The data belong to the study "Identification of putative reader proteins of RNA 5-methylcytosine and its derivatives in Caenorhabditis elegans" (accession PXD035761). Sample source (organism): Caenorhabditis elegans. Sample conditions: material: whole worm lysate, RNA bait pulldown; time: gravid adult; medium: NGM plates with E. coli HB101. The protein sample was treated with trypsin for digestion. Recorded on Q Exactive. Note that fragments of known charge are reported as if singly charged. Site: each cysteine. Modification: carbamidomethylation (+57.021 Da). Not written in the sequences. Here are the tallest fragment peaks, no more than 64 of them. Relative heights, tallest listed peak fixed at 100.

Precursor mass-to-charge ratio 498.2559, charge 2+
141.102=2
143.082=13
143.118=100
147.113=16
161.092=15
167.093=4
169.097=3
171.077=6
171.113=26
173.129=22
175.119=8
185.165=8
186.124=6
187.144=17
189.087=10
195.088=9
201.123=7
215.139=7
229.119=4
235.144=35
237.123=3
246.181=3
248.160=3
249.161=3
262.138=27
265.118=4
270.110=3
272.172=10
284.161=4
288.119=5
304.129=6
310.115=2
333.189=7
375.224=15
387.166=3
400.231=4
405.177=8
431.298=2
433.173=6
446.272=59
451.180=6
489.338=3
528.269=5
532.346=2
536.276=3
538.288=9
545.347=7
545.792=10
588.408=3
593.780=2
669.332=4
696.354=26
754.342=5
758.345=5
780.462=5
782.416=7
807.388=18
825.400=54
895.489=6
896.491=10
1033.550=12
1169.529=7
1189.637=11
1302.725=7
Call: AVEGTYIDK - confident
Formula: C44H70N10O16
Error: +0.1 ppm
Cleavages seen: 6 of 8
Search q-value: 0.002
From protein: Small ribosomal subunit protein uS17 (rps-11, Q20206)
Taxon: Caenorhabditis elegans
Neutral mass: 994.497 Da
Order not fixed by the main ion series: A1-V2, G4-T5
What each peak is:
141.102=2 <unassigned>
143.082=13 <unassigned>
143.118=100 <a2>
147.113=16 <y1>
161.092=15 <unassigned>
167.093=4 <unassigned>
169.097=3 <unassigned>
171.077=6 <unassigned>
171.113=26 <b2>
173.129=22 <unassigned>
175.119=8 <unassigned>
185.165=8 <unassigned>
186.124=6 <unassigned>
187.144=17 <unassigned>
189.087=10 <unassigned>
195.088=9 <unassigned>
201.123=7 <int(VE-CO)>
215.139=7 <unassigned>
229.119=4 <int(VE)>
235.144=35 <unassigned>
237.123=3 <int(TY-CO)>
246.181=3 <unassigned>
248.160=3 <unassigned>
249.161=3 <unassigned>
262.138=27 <y2>
265.118=4 <int(TY)>
270.110=3 <int(EGT-H2O)>
272.172=10 <unassigned>
284.161=4 <unassigned>
288.119=5 <int(EGT)>
304.129=6 <unassigned>
310.115=2 <unassigned>
333.189=7 <unassigned>
375.224=15 <y3>
387.166=3 <unassigned>
400.231=4 <unassigned>
405.177=8 <unassigned>
431.298=2 <unassigned>
433.173=6 <unassigned>
446.272=59 <unassigned>
451.180=6 <int(EGTY)>
489.338=3 <unassigned>
528.269=5 <unassigned>
532.346=2 <unassigned>
536.276=3 <unassigned>
538.288=9 <y4>
545.347=7 <unassigned>
545.792=10 <unassigned>
588.408=3 <unassigned>
593.780=2 <unassigned>
669.332=4 <unassigned>
696.354=26 <y6>
754.342=5 <unassigned>
758.345=5 <unassigned>
780.462=5 <unassigned>
782.416=7 <unassigned>
807.388=18 <y7-H2O>
825.400=54 <y7>
895.489=6 <unassigned>
896.491=10 <unassigned>
1033.550=12 <unassigned>
1169.529=7 <unassigned>
1189.637=11 <unassigned>
1302.725=7 <unassigned>